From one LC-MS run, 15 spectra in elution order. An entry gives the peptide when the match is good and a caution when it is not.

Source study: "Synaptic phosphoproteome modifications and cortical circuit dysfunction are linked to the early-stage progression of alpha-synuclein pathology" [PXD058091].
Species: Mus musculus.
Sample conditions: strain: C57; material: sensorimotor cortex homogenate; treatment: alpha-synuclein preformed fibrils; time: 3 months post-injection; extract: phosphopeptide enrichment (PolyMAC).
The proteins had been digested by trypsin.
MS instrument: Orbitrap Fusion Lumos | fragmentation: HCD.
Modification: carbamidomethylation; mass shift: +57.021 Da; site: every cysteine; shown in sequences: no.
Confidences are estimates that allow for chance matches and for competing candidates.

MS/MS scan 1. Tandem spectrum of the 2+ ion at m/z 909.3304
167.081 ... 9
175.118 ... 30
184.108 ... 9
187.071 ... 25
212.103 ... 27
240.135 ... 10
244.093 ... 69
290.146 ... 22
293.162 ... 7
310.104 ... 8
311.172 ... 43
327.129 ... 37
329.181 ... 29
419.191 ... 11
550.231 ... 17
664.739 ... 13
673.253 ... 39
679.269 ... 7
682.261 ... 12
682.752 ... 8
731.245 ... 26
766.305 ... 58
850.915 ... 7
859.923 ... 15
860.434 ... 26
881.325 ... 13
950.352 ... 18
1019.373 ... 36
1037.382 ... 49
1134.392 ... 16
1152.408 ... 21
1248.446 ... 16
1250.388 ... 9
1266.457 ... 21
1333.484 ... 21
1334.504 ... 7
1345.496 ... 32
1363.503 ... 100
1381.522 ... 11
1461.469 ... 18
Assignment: ADGIPNDSS[+79.9663]DSEMEDR
Estimated confidence: 0.95
Chemical formula: C66H105N20O36PS; Calculated monoisotopic mass: 1816.6459 Da; Source protein: 3'-5' RNA helicase YTHDC2 (Ythdc2, B2RR83); Position in protein: 1097-1112; Species: Mus musculus; Residues whose order the peaks leave open: A1-D2, P5-N6, D7-S9
Explained peaks: 1363.503 (y12-H3PO4), 244.093 (b3), 766.305 (y6), 1037.382 (y9-H3PO4), 327.129 (internal PND), 175.118 (y1), 212.103 (internal PN), 731.245 (y12^2), 187.071 (b2), 290.146 (y2), 1266.457 (y11-H3PO4), 1152.408 (y10-H3PO4), 950.352 (y8-H3PO4), 1461.469 (y12), 550.231 (y4), 881.325 (y7), 682.261 (y12-H3PO4^2), 419.191 (y3), 1250.388 (y10), 184.108 (internal PN-CO), 679.269 (y5)

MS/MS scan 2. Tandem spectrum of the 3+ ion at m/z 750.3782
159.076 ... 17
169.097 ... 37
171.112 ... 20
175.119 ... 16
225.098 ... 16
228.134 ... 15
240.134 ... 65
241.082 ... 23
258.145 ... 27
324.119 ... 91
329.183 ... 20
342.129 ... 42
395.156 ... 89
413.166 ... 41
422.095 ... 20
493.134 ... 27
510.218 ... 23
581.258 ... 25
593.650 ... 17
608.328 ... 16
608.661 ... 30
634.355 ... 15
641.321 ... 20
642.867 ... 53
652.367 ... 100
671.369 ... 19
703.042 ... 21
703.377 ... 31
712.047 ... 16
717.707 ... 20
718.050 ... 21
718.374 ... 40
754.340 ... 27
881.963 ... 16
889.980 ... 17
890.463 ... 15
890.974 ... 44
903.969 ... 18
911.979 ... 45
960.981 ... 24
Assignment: GLGTPAEATS[+79.9663]PPRPRPGPTGPR
Estimated confidence: 0.85
Next best: GLGTPAEAT[+79.9663]SPPRPRPGPTGPR, 0.05
The fragments leave the site open.
Chemical formula: C93H154N31O32P; Calculated monoisotopic mass: 2248.1114 Da; Source protein: Glutamate receptor ionotropic, kainate 5 (Grik5, Q61626); Position in protein: 952-973; Species: Mus musculus; Residues whose order the peaks leave open: G1-L2, P5-S10, P11-T19, G20-P21
Explained peaks under the best match: 642.867 (y12^2), 911.979 (b19-H3PO4^2), 960.981 (b19^2), 171.112 (b2), 329.183 (b4), 175.119 (y1), 228.134 (b3), 634.355 (y12-NH3^2)

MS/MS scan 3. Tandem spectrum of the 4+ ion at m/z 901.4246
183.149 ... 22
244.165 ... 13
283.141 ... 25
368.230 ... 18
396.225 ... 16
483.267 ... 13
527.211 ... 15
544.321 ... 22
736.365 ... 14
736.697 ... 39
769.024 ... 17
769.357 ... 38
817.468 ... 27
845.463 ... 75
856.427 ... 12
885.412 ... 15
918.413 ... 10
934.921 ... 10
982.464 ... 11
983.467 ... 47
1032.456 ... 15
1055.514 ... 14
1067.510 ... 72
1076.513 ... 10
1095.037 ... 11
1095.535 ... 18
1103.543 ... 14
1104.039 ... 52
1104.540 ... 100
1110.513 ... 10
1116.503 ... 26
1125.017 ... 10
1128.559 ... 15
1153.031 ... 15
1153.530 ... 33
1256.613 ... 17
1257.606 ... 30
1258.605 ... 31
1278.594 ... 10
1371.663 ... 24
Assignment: ASAPRPPPAPADGADPAPVEESEARPDGEGS[+79.9663]PSKGR
Estimated confidence: 0.85
Chemical formula: C147H233N46O58P; Calculated monoisotopic mass: 3601.6434 Da; Source protein: Breakpoint cluster region protein (Bcr, Q6PAJ1); Position in protein: 92-127; Species: Mus musculus; Residues whose order the peaks leave open: A1-R5, P6-A9, P10-D15, P16-A17, P18-S31, P32-R36
Explained peaks: 845.463 (b9), 1067.510 (y21-H3PO4^2), 983.467 (y19-H3PO4^2), 1258.605 (b26-H2O^2), 817.468 (a9), 1116.503 (y21^2), 1371.663 (b15), 544.321 (y5), 527.211 (internal PADGAD), 885.412 (y17-H3PO4^2), 1032.456 (y19^2), 483.267 (b5), 856.427 (y9-H3PO4), 1125.017 (y22-H3PO4^2)

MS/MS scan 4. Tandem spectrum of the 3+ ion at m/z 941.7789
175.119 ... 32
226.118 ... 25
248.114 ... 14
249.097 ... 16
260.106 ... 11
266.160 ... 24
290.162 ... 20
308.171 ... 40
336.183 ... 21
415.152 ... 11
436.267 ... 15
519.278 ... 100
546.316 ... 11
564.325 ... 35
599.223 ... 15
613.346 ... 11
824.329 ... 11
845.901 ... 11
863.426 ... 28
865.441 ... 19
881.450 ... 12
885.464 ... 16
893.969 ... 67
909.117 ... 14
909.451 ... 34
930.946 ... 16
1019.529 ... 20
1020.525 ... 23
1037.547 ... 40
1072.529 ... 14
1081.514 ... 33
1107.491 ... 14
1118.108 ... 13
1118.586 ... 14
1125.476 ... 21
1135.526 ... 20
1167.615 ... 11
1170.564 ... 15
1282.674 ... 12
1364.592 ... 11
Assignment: GLHKQPGFPQPSPSDDPSLS[+79.9663]PRQDR
Estimated confidence: 0.80
Next best: GLHKQPGFPQPSPSDDPS[+79.9663]LSPRQDR, 0.10
The fragments leave the site open.
Source protein: Protein phosphatase 1 regulatory subunit 14A (Ppp1r14a, Q91VC7); Position in protein: 117-141; Species: Mus musculus
Explained peaks under the best match: 519.278 (y9-H3PO4^2), 1037.547 (y9-H3PO4), 308.171 (b3), 564.325 (b5), 909.451 (parent-H3PO4^3+i), 1081.514 (y20-H3PO4^2), 175.119 (y1), 226.118 (internal QP), 266.160 (internal HK), 336.183 (y5^2), 1135.526 (y9), 290.162 (b3-H2O), 930.946 (y17-H3PO4^2), 436.267 (b4), 909.117 (parent-H3PO4^3), 546.316 (b5-H2O)

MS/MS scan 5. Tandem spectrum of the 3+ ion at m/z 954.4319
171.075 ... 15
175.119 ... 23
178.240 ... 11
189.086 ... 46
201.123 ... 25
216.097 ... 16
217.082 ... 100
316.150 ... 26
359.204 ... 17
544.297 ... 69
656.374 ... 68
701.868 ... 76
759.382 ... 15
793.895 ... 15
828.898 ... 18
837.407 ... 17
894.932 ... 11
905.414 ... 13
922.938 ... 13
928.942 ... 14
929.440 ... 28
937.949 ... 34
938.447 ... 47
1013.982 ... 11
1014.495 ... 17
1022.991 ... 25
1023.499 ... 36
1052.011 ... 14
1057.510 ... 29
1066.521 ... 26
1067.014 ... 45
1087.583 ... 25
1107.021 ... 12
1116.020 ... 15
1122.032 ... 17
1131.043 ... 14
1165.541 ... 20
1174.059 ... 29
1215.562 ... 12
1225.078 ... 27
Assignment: SEVTSQSGLSNSS[+79.9663]DSLDSSTRPPSVTR
Estimated confidence: 0.85
Next best: SEVTSQSGLSNS[+79.9663]SDSLDSSTRPPSVTR, 0.15
The fragments leave the site open.
Chemical formula: C110H186N35O52P; Calculated monoisotopic mass: 2860.2724 Da; Source protein: Disks large-associated protein 4 (Dlgap4, B1AZP2); Position in protein: 597-623; Species: Mus musculus; Residues whose order the peaks leave open: S1-E2, T4-S13, S15-D17, S18-R21, P22-T26
Explained peaks under the best match: 217.082 (b2), 701.868 (y13^2), 544.297 (y10^2), 656.374 (y6), 938.447 (y18-H3PO4^2+i), 189.086 (a2), 1023.499 (y20-H3PO4^2+i), 937.949 (y18-H3PO4^2), 1174.059 (y23-H3PO4^2), 1066.521 (y21-H3PO4^2), 316.150 (b3), 201.123 (internal VT), 1022.991 (y20-H3PO4^2), 1087.583 (y10), 175.119 (y1), 837.407 (y16-H3PO4^2), 216.097 (internal SQ), 759.382 (y14^2), 793.895 (y15-H3PO4^2)

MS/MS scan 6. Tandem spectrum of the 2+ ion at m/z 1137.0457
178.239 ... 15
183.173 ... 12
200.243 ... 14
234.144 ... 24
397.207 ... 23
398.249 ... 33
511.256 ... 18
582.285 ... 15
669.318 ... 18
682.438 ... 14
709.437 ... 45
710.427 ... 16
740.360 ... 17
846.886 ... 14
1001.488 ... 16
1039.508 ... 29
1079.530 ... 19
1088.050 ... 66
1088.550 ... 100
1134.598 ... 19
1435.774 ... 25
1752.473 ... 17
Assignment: LQRPLTPGS[+79.9663]SDSLTASANYSK
Estimated confidence: 0.40
Next best: LQRPLTPGSS[+79.9663]DSLTASANYSK, 0.35; LQRPLTPGSSDS[+79.9663]LTASANYSK, 0.10
The fragments leave the site open.
Source protein: Triple functional domain protein (Trio, Q0KL02); Position in protein: 512-532; Species: Mus musculus
Explained peaks under the best match: 1088.550 (parent-H3PO4^2+i), 1088.050 (parent-H3PO4^2), 709.437 (b6), 398.249 (b3), 234.144 (y2), 397.207 (y3), 1134.598 (b11-H3PO4), 511.256 (y4), 669.318 (y6), 740.360 (y7), 582.285 (y5)

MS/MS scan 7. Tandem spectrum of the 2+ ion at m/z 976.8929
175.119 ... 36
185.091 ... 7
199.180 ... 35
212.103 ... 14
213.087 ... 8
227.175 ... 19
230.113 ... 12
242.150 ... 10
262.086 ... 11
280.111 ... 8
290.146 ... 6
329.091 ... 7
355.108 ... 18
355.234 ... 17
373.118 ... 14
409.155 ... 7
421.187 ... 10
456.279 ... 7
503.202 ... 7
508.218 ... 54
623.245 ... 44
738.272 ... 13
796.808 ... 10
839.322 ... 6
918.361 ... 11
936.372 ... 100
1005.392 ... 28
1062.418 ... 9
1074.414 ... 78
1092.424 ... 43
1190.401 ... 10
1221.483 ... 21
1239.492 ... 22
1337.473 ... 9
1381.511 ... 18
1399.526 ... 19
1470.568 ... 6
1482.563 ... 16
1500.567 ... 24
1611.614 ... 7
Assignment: LLQTCFSS[+79.9663]PTDDSMDR
Estimated confidence: 0.99
Chemical formula: C76H122N21O33PS2; Calculated monoisotopic mass: 1951.7693 Da; Source protein: Hsp70-binding protein 1 (Hspbp1, Q99P31); Position in protein: 342-357; Species: Mus musculus; Residues whose order the peaks leave open: S7-S8
Explained peaks: 936.372 (y8), 508.218 (y4), 623.245 (y5), 1092.424 (y10-H3PO4), 175.119 (y1), 199.180 (a2), 1005.392 (y9-H3PO4), 1500.567 (y13-H3PO4), 1239.492 (y11-H3PO4), 227.175 (b2), 1399.526 (y12-H3PO4), 355.234 (b3), 212.103 (internal QT-H2O), 738.272 (y6), 230.113 (internal QT), 918.361 (y8-H2O), 262.086 (internal TC), 242.150 (internal LQ), 1190.401 (y10), 421.187 (y3), 1337.473 (y11), 503.202 (y9-H3PO4^2), 456.279 (b4), 409.155 (internal TCF), 839.322 (y7), 290.146 (y2)

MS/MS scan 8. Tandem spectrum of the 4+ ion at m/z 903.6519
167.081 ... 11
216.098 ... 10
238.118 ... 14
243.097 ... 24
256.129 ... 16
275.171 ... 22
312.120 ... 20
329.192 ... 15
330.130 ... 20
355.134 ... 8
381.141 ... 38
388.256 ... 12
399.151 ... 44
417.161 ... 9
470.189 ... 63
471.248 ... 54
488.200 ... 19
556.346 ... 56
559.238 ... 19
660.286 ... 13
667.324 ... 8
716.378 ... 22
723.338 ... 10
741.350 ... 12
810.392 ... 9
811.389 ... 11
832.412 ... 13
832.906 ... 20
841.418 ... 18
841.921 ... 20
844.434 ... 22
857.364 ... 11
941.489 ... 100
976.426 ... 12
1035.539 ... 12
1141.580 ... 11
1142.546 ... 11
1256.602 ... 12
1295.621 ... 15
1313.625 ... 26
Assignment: [+42.0106]-AESSAATQS[+79.9663]PSVSSSSSGAEPSALGGGGGSPGACPALGAK
Estimated confidence: 0.70
Explained peaks: 941.489 (y10), 470.189 (b5-H2O), 556.346 (y6), 471.248 (y10^2), 399.151 (b4-H2O), 1313.625 (y16), 243.097 (b2), 275.171 (y3), 844.434 (y9), 716.378 (y7), 841.921 (y20^2+i), 312.120 (b3-H2O), 832.906 (y20-NH3^2), 330.130 (b3), 488.200 (b5), 559.238 (b6), 841.418 (y20^2), 256.129 (internal PSA), 1295.621 (y16-H2O), 238.118 (internal PSA-H2O), 832.412 (y20-H2O^2), 660.286 (b7), 1256.602 (y15), 388.256 (y4), 857.364 (b9-H3PO4), 216.098 (internal SGA), 417.161 (b4)

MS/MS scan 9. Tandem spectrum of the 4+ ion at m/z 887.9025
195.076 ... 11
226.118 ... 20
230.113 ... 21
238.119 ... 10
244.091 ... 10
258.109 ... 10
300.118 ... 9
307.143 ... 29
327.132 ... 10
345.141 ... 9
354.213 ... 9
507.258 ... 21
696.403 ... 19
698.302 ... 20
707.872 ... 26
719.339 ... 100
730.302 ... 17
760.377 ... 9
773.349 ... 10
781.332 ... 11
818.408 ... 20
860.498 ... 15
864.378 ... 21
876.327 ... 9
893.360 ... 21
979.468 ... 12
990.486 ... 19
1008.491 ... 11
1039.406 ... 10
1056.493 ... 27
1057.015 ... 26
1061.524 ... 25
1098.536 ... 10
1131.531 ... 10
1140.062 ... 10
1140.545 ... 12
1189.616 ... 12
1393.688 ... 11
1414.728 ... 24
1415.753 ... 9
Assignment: TQDQQEYYVTT[+79.9663]PGAEVEDPQKATAVPDSLCK
Estimated confidence: 0.70
Next best: TQDQQEYYVT[+79.9663]TPGAEVEDPQKATAVPDSLCK, 0.15
The fragments leave the site open.
Source protein: Ankyrin-2 (Ank2, Q8C8R3); Position in protein: 3708-3738; Species: Mus musculus
Explained peaks under the best match: 719.339 (y6), 307.143 (y2), 707.872 (y13^2), 1061.524 (y10), 1414.728 (y13), 893.360 (b7), 230.113 (b2), 507.258 (y4), 226.118 (internal PQ), 818.408 (y7), 990.486 (y9), 730.302 (b6), 979.468 (y18^2), 1189.616 (y11), 327.132 (b3-H2O), 258.109 (internal QE), 1039.406 (b8-NH3), 244.091 (internal QD), 300.118 (internal PDS), 345.141 (b3), 354.213 (internal PQK), 876.327 (b7-NH3)

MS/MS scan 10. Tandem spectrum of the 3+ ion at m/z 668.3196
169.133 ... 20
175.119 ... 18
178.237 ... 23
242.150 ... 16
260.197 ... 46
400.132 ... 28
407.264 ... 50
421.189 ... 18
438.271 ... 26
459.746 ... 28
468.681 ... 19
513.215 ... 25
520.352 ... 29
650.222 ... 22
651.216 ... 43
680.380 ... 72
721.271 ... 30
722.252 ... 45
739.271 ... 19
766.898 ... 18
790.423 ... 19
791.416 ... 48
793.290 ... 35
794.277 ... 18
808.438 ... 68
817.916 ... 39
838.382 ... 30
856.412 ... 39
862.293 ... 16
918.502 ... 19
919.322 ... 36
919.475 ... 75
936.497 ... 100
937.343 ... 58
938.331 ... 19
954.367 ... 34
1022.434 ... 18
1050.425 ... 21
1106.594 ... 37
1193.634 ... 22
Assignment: QRS[+79.9663]SEAASGIQQCLFLK
Estimated confidence: 0.60
Next best: QRSS[+79.9663]EAASGIQQCLFLK, 0.35
The fragments leave the site open.
Source protein: E3 ubiquitin-protein ligase TRIM32 (Trim32, Q8CH72); Position in protein: 345-361; Species: Mus musculus
Explained peaks under the best match: 936.497 (y7), 919.475 (y7-NH3), 680.380 (y5), 808.438 (y6), 937.343 (b9-NH3), 407.264 (y3), 791.416 (y6-NH3), 260.197 (y2), 722.252 (b6-NH3), 651.216 (b5-NH3), 1106.594 (y9), 793.290 (b7-NH3), 954.367 (b9), 721.271 (b6-H2O), 520.352 (y4), 1193.634 (y10), 1050.425 (b10-NH3), 468.681 (b9-H2O^2), 739.271 (b6), 421.189 (internal CLF), 242.150 (internal IQ)

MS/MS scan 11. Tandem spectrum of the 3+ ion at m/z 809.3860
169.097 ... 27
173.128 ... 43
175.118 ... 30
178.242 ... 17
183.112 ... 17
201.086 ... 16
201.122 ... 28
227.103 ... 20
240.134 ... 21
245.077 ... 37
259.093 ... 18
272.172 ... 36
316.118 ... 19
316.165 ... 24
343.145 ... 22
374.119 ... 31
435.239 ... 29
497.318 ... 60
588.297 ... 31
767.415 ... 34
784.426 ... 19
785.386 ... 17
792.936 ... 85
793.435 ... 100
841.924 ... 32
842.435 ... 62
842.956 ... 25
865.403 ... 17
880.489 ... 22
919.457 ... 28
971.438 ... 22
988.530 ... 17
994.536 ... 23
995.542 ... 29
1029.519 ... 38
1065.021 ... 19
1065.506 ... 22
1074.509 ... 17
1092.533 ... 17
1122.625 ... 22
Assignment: AAEDEEVPAFFKNLGSGS[+79.9663]PKPR
Estimated confidence: 0.80
Next best: AAEDEEVPAFFKNLGS[+79.9663]GSPKPR, 0.10
The fragments leave the site open.
Source protein: Dihydropyrimidinase-related protein 2 (Dpysl2, A0AAQ4VMY7); Position in protein: 10-31; Species: Mus musculus
Explained peaks under the best match: 793.435 (y15-H3PO4^2+i), 792.936 (y15-H3PO4^2), 497.318 (y4), 272.172 (y2), 767.415 (y8-H3PO4), 841.924 (y15^2), 374.119 (internal EDE), 175.118 (y1), 316.165 (internal PAF), 994.536 (y10-H3PO4), 1122.625 (y11-H3PO4), 880.489 (y9-H3PO4), 1074.509 (y10-H2O), 865.403 (y8), 1092.533 (y10)

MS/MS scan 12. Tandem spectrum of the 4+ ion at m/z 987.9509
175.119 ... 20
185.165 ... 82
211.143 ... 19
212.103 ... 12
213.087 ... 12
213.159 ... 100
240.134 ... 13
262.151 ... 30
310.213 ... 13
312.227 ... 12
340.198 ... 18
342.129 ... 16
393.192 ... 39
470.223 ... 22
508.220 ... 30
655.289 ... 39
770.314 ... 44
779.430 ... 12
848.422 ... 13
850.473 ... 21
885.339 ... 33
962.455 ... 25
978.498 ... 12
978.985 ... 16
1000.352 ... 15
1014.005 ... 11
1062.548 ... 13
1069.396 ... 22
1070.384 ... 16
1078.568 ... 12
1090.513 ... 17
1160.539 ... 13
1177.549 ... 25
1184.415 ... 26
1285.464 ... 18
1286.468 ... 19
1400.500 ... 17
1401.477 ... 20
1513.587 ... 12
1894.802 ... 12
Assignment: LVVPNKGYSSLDQSPDEKPLVALDTDS[+79.9663]DDDFDMSR
Estimated confidence: 0.90
Chemical formula: C165H259N42O66PS; Calculated monoisotopic mass: 3947.7660 Da; Source protein: Protein FAM219A (Fam219a, Q9D772); Position in protein: 61-95; Species: Mus musculus; Residues whose order the peaks leave open: L1-V2, P4-D28
Explained peaks: 213.159 (b2), 185.165 (a2), 770.314 (y6), 393.192 (y3), 655.289 (y5), 885.339 (y7), 508.220 (y4), 262.151 (y2), 1184.415 (y10-H3PO4), 1069.396 (y9-H3PO4), 470.223 (internal PDEK), 175.119 (y1), 1286.468 (y11-H3PO4+i), 211.143 (internal PL), 340.198 (internal PNK), 1285.464 (y11-H3PO4), 1400.500 (y12-H3PO4), 342.129 (internal PDE), 310.213 (internal PLV), 212.103 (internal PN), 1513.587 (y13-H3PO4), 213.087 (internal PD), 312.227 (b3)

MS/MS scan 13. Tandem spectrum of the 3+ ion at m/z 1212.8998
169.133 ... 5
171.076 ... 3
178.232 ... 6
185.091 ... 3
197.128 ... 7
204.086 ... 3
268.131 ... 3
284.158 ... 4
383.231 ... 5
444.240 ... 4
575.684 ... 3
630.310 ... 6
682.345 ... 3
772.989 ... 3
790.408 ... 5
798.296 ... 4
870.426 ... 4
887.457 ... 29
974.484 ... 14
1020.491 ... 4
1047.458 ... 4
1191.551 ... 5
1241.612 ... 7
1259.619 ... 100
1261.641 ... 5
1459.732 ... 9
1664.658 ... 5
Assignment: VGLVEDS[+79.9663]PSTAGDGDDSPVVSLTVPSTSPPSSSGLSR
Estimated confidence: 0.25
Next best: VGLVEDSPSTAGDGDDS[+79.9663]PVVSLTVPSTSPPSSSGLSR, 0.20; VGLVEDSPS[+79.9663]TAGDGDDSPVVSLTVPSTSPPSSSGLSR, 0.05
The fragments leave the site open.
Explained peaks under the best match: 1259.619 (y13), 887.457 (y9), 974.484 (y10), 1459.732 (y15), 1241.612 (y13-H2O), 197.128 (internal PV), 630.310 (y13^2), 169.133 (internal PV-CO), 790.408 (y8), 1664.658 (b17-H2O), 284.158 (internal SPV), 870.426 (y9-NH3), 1047.458 (b10-H2O), 444.240 (y9^2), 682.345 (b7-H3PO4), 185.091 (internal PS)

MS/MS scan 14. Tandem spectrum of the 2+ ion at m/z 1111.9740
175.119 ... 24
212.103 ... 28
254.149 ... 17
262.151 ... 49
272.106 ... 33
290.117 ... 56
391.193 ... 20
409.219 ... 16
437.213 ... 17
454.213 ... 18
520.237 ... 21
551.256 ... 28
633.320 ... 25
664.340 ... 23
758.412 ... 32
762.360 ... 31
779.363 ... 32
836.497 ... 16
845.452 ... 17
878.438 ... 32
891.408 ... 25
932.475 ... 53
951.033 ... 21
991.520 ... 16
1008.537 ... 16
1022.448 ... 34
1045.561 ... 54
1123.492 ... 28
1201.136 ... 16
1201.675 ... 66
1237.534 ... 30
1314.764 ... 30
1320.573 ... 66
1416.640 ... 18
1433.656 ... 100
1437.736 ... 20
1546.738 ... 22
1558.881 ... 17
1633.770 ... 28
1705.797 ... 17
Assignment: AMSMASILT[+79.9663]NTMEELEESR
Estimated confidence: 0.99
Chemical formula: C86H148N23O37PS3; Calculated monoisotopic mass: 2221.9306 Da; Source protein: Sodium channel protein type 2 subunit alpha (Scn2a, B1AWN6); Position in protein: 705-723; Species: Mus musculus; Residues whose order the peaks leave open: A1-S3, M4-T9
Explained peaks: 1433.656 (y12-H3PO4), 1320.573 (y11-H3PO4), 290.117 (b3), 262.151 (y2), 1022.448 (y8), 272.106 (b3-H2O), 762.360 (y6), 1237.534 (y10), 1633.770 (y14-H3PO4), 1123.492 (y9), 633.320 (y5), 891.408 (y7), 175.119 (y1), 1546.738 (y13-H3PO4), 520.237 (y4), 391.193 (y3)

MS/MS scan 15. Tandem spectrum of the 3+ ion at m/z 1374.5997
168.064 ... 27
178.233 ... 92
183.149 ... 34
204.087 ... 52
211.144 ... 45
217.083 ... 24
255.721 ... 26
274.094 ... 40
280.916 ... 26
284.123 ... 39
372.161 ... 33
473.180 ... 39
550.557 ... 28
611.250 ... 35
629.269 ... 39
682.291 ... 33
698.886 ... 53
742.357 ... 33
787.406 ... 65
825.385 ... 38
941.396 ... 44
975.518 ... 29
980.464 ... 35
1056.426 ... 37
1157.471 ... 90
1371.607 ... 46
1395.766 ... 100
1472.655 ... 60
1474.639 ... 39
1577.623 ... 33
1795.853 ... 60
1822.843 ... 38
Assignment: KDCS[+79.9663]PPPEESSPGEWSEALYPLLTTLTDCVAMMSDK
Estimated confidence: 0.50
Next best: KDCSPPPEESS[+79.9663]PGEWSEALYPLLTTLTDCVAMMSDK, 0.25; KDCSPPPEES[+79.9663]SPGEWSEALYPLLTTLTDCVAMMSDK, 0.05
The fragments leave the site open.
Source protein: Inositol polyphosphate-4-phosphatase type I A (Inpp4a, Q9EPW0); Position in protein: 574-609; Species: Mus musculus
Explained peaks under the best match: 1157.471 (y10), 1795.853 (y16), 1472.655 (y13), 1371.607 (y12), 941.396 (y8), 473.180 (b4-H3PO4), 1474.639 (b26-NH3^2), 1056.426 (y9), 611.250 (y5), 682.291 (y6)